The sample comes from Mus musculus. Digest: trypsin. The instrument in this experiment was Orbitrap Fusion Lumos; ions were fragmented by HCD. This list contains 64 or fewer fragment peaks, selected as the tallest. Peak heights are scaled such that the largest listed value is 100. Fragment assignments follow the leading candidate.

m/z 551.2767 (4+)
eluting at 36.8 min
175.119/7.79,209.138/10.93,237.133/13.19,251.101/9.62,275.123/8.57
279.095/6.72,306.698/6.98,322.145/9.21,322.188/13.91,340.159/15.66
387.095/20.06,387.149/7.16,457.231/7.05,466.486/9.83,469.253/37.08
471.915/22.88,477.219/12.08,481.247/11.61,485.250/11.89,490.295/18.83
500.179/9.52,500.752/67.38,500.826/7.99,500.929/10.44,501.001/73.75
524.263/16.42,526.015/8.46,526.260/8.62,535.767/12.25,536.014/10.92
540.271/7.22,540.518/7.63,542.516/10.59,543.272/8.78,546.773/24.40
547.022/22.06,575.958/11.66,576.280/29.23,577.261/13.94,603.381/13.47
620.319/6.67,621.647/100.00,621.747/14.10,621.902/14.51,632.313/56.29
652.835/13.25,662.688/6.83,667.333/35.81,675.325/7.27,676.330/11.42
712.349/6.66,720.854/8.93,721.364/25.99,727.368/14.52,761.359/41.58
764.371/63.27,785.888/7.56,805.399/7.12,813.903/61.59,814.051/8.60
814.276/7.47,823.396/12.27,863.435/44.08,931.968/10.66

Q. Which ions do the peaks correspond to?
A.
* 621.647 = y15 3+
* 501.001 = y16 4+ iso1
* 500.752 = y16 4+
* 764.371 = y12 2+
* 813.903 = y13 2+
* 632.313 = y4
* 863.435 = y14 2+
* 761.359 = y5
* 469.253 = y3
* 667.333 = y16 3+
* 576.280 = b5
* 721.364 = b13 2+
* 546.773 = prec-H2O 4+
* 547.022 = prec-NH3 4+
* 524.263 = b14 3+
* 340.159 = b3
* 322.188 = y2
* 652.835 = b12 2+
* 237.133 = internal HV
* 477.219 = b4
* 575.958 = y14 3+
* 481.247 = b13 3+
* 209.138 = internal HV-CO
* 931.968 = y15 2+
* 466.486 = y15 4+
* 322.145 = b3-H2O
* 720.854 = y11 2+
* 275.123 = internal HH
* 526.015 = y17 4+
* 175.119 = y1
* 785.888 = b14 2+
* 805.399 = y13-NH3 2+
* 712.349 = y11-NH3 2+

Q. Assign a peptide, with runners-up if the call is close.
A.
  TTHHVVSGLRESHEYFFR 0.99